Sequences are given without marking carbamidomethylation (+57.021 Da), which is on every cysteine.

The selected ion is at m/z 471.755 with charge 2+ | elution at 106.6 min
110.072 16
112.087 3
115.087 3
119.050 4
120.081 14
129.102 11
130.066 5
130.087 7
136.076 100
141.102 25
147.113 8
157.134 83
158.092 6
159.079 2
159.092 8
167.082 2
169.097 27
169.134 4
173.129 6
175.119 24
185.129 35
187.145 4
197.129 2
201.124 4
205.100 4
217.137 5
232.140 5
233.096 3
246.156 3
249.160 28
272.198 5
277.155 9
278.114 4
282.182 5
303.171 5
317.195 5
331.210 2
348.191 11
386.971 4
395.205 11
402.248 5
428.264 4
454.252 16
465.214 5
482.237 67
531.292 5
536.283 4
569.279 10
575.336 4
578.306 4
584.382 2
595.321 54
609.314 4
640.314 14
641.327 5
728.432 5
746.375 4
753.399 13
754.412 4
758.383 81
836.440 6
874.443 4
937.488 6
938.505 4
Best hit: AIYLSGYR
Confidence: 50%
Not ruled out: ALYLSGYR, probability 50%
These differ only by I and L, which have the same mass.
Precursor neutral mass: 941.495 Da
What each peak is for the first candidate: [(175.119, "y1"), (395.205, "y3"), (482.237, "y4"), (595.321, "y5"), (758.383, "y6"), (185.129, "b2"), (348.191, "b3"), (158.092, "y1-NH3"), (465.214, "y4-NH3"), (157.134, "a2"), (173.129, "internal LS-CO"), (201.124, "internal LS"), (249.160, "internal IY-CO"), (277.155, "internal IY"), (112.087, "imm R-NH3"), (136.076, "imm Y")]
Further peaks fit a co-eluting peptide: PAIMTM(+15.99)LADHAAR (3+), giving b2 169.097, y2 246.156, b3 282.182, y3 317.195, y4 454.252, y5 569.279, y6 640.314, y7 753.399

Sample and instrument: Species of origin: Homo sapiens. Recorded for this sample: strain: HEK293T; material: cells; method: Q Exactive, data-dependent MS/MS. The protein sample was treated with trypsin for digestion. Fragmentation by HCD.